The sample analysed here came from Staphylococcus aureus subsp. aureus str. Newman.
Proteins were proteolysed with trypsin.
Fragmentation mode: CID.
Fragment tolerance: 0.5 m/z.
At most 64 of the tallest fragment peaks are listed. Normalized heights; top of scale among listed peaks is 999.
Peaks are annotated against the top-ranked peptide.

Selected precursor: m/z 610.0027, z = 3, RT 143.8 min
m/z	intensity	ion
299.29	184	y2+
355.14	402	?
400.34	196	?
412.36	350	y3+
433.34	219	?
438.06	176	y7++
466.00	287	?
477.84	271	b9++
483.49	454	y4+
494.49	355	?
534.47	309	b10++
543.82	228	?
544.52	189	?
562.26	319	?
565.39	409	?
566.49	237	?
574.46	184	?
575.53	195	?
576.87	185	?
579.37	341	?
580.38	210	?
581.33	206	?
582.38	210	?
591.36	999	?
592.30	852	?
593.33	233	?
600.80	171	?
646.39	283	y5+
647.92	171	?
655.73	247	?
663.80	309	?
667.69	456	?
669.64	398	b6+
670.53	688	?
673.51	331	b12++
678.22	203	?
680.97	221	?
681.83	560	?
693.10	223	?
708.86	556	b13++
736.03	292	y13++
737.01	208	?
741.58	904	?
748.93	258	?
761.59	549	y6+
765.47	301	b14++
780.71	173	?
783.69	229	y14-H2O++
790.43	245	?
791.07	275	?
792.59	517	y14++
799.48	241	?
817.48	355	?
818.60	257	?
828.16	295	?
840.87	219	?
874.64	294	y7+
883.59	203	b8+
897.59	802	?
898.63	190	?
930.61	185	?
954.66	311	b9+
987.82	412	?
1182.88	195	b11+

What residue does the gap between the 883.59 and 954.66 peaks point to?
A gap of 71.07 fits alanine (A), residue mass 71.04.

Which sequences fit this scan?
IMLPDVTIALDYALNR[Label:13C(6)15N(4)], near certain, 99%